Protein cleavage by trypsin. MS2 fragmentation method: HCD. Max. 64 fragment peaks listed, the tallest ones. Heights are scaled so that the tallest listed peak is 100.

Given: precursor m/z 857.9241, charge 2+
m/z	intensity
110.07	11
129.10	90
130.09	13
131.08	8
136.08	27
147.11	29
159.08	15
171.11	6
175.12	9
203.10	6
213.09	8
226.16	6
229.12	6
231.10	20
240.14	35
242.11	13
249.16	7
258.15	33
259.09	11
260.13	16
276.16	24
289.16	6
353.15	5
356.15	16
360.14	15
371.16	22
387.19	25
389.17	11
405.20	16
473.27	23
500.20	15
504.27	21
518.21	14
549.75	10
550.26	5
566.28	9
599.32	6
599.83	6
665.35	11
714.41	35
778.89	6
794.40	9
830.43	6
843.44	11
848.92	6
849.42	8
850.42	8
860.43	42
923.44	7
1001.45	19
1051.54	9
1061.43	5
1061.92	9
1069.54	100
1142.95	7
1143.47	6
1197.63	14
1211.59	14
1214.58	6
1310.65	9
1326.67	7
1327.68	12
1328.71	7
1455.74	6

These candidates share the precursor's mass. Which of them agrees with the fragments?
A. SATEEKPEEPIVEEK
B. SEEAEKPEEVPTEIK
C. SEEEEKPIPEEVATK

Answer A: SATEEKPEEPIVEEK.

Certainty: 0.99
Fragment assignments: y1-H2O 129.10, y1-NH3 130.09, a2 131.08, y1 147.11, b2 159.08, int(TE-CO) 203.10, int(TE-H2O) 213.09, int(KP) 226.16, int(VE) 229.12, int(TE) 231.10, b3-H2O 242.11, y2-H2O 258.15, int(EE) 259.09, b3 260.13, y2 276.16, int(PEE) 356.15, int(TEE) 360.14, b4-H2O 371.16, y3-H2O 387.19, b4 389.17, y3 405.20, b5-H2O 500.20, y4 504.27, b5 518.21, b10²⁺ 549.75, int(PEEPI) 566.28, y10²⁺ 599.32, y10²⁺+i 599.83, int(PEEPIV) 665.35, y6 714.41, y13²⁺ 778.89, precursor-H2O²⁺ 848.92, precursor-NH3²⁺ 849.42, b9 1001.45, y9-H2O 1051.54, y9 1069.54, y10 1197.63, b11 1211.59, b12 1310.65, y11 1326.67, y12 1455.74